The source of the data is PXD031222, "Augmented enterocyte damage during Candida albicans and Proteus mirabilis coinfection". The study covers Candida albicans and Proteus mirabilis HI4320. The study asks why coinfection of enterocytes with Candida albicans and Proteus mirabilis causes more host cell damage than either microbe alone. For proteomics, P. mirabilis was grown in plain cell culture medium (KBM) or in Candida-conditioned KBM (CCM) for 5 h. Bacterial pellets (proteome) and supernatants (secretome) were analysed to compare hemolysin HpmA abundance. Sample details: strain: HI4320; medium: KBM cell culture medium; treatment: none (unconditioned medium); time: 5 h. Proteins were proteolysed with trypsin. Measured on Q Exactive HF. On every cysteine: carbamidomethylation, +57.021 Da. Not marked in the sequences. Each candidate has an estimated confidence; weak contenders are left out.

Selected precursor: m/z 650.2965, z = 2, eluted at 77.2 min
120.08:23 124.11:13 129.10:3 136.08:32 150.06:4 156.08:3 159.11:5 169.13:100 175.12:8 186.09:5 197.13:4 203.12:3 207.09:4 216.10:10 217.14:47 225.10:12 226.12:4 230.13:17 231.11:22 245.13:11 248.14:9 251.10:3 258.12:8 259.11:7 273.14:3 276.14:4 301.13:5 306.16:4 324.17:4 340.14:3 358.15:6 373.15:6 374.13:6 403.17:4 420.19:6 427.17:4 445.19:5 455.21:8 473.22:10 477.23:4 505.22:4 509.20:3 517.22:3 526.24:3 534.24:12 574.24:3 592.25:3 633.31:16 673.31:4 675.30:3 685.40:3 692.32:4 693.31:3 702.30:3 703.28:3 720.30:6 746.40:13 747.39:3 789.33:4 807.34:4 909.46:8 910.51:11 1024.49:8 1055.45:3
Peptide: LMSQFGYHSVM
P(correct): 0.40
Competing matches: another sequence or form 0.60
Precursor neutral mass: 1298.578 Da
Peak assignments:
150.06: y1
473.22: y4
693.31: y6
1055.45: y9
245.13: b2
526.24: b9++
455.21: y4-H2O
675.30: y6-H2O
217.14: a2
306.16: int HSV-H2O
324.17: int HSV
358.15: int GYH
420.19: int SQFG
445.19: int GYHS
505.22: int FGYH
120.08: F immonium
136.08: Y immonium